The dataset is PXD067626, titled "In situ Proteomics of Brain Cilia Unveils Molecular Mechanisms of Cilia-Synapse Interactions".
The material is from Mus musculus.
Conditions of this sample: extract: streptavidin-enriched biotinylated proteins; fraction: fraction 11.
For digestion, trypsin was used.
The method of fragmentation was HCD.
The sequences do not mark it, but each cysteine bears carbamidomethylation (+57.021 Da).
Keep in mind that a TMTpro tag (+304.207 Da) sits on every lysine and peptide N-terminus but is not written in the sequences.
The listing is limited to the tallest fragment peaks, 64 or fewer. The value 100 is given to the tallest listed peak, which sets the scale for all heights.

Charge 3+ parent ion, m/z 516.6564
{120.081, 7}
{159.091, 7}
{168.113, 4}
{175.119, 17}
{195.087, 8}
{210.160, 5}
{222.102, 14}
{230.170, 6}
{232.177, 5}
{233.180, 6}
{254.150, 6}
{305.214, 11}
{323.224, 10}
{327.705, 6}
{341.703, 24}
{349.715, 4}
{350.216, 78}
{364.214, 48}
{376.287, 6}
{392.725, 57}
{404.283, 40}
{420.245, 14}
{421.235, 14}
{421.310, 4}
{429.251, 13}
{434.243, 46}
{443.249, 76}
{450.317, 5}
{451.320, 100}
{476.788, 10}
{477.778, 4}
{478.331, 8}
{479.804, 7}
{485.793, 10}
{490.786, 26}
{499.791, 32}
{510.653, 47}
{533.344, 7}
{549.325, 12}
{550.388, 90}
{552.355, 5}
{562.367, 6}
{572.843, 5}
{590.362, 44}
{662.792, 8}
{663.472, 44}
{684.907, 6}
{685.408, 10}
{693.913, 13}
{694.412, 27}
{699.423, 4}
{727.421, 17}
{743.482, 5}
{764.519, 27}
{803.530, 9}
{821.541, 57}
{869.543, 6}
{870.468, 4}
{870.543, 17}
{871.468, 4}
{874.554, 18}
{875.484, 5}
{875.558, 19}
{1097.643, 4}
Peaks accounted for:
m/z 451.32: y1+
m/z 550.39: y2+
m/z 443.25: b5++
m/z 392.73: b4++
m/z 821.54: y5+
m/z 364.21: b3++
m/z 510.65: precursor-H2O+++
m/z 434.24: b5-H2O++
m/z 663.47: y3+
m/z 590.36: b2+
m/z 404.28: b1+
m/z 499.79: b6++
m/z 764.52: y4+
m/z 490.79: b6-H2O++
m/z 727.42: b3+
m/z 549.33: b7++
m/z 305.21: cleaved tag
m/z 803.53: y5-H2O+
m/z 195.09: internal HG
m/z 479.80: y6++
m/z 159.09: imm. W
m/z 376.29: a1+
m/z 562.37: a2+
m/z 572.84: y7++
m/z 1097.64: b7+
m/z 699.42: a3+
Potential peptides:
1. VWHGTLVK 0.99
Chemical formula: C61[13C]14H120N14[15N]4O16; Calculated monoisotopic mass: 1546.9481 Da; Precursor mass error: -0.5 ppm; Bond coverage: 7 of 7; Organism: Mus musculus; Termini: one end was not made by the enzyme